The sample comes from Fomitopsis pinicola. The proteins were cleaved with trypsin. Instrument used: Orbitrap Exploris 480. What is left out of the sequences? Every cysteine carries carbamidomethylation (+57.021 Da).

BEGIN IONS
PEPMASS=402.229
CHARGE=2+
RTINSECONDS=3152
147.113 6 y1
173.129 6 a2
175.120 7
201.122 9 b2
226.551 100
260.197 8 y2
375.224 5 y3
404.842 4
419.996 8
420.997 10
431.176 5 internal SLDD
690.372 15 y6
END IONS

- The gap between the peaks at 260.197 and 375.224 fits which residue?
  The gap is 115.027, which matches aspartate (D), residue mass 115.027.

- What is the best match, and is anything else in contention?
  LSLDDLK
Estimated confidence: very likely, 95%

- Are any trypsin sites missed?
  Missed sites: 0.

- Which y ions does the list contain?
  y1, y2, y3 and y6.

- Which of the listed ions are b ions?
  b2.